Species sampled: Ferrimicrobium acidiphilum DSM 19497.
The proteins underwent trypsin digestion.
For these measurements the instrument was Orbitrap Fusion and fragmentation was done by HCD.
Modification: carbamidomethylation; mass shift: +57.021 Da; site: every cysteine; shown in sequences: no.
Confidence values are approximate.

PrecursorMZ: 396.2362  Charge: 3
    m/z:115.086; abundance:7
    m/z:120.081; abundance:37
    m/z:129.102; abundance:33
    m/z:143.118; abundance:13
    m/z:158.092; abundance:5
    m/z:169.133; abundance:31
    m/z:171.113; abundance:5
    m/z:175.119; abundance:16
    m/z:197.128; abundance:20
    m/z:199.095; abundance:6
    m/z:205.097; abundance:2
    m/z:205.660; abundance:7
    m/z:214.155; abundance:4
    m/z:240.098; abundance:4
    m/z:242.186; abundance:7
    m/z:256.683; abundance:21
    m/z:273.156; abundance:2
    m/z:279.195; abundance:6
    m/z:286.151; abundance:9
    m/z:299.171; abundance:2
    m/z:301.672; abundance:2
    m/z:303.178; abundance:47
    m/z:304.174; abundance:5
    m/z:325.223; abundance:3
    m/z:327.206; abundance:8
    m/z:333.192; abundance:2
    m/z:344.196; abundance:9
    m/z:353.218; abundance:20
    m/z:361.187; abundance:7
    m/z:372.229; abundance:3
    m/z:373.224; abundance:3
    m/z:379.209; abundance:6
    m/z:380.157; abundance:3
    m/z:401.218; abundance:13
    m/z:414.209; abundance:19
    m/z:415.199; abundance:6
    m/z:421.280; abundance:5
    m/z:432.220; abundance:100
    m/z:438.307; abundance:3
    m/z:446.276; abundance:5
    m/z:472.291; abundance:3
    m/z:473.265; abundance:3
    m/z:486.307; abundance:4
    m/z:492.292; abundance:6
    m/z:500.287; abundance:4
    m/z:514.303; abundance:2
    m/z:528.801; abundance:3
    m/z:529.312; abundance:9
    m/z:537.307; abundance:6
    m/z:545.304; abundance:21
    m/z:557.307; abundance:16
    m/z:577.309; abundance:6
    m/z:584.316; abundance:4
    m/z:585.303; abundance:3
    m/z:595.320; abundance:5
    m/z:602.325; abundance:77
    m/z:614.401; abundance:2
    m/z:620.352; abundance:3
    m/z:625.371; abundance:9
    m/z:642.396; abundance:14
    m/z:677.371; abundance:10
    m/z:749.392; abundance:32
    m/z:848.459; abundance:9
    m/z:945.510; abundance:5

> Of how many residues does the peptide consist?
Its length is 10 residues.

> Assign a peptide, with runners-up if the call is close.
LKPVFGIEQR
Est. probability: 99%
Close rivals: none

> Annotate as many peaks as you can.
175.119 y1, 303.178 y2, 432.220 y3, 545.304 y4, 273.156 y4^2, 602.325 y5, 749.392 y6, 848.459 y7, 945.510 y8, 473.265 y8^2, 537.307 y9^2, 242.186 b2, 438.307 b4, 642.396 b6, 158.092 y1-NH3, 286.151 y2-NH3, 414.209 y3-H2O, 584.316 y5-H2O, 585.303 y5-NH3, 421.280 b4-NH3, 625.371 b6-NH3, 614.401 a6, 169.133 internal PV-CO, 197.128 internal PV, 205.097 internal FG, 325.223 internal KPV, 344.196 internal PVF, 401.218 internal PVFG, 472.291 internal KPVF, 514.303 internal PVFGI, 120.081 imm. F
Probable co-eluting peptide: LGQLGFR, charge 2, m/z 395.73; its peaks: 171.113 b2, 299.171 b3, 379.209 y3, 492.292 y4, 620.352 y5, 677.371 y6